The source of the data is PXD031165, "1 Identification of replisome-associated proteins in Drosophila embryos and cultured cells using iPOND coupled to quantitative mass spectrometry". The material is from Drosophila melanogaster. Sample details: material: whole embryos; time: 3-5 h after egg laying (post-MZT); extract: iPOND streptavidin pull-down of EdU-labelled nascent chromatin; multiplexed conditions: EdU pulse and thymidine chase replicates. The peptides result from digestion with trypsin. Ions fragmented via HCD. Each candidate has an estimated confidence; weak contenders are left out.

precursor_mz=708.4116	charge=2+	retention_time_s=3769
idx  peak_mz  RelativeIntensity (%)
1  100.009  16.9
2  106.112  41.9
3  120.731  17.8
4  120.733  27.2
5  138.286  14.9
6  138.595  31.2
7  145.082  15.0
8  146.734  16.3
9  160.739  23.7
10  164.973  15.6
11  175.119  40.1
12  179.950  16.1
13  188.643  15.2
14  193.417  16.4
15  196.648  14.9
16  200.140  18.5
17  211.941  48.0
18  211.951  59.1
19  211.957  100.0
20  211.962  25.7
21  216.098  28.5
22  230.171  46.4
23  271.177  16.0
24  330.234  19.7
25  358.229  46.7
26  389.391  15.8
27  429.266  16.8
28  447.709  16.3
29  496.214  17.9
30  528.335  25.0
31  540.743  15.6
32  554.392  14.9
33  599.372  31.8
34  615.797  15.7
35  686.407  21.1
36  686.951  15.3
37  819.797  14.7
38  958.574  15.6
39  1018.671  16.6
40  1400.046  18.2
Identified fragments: 175.119 (y1 +R); 358.229 (b1 +[TMT6plex]-Q); 429.266 (b2 +A); 528.335 (b3 +V); 599.372 (b4 +A); 686.407 (b5 +S); 271.177 (y2-NH3); 330.234 (a1); 230.171 (whole tag)
Best hit: [TMT6plex]-QAVASINTNIR
ID confidence: very high, 99%
PTMs: a TMT 6/10/11-plex tag on the N-terminus | Theoretical neutral mass: 1414.8095 Da | Precursor error: -0.6 ppm | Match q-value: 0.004 | Observed mass: 1414.809 Da | Order not shown by the fragments: I6-I10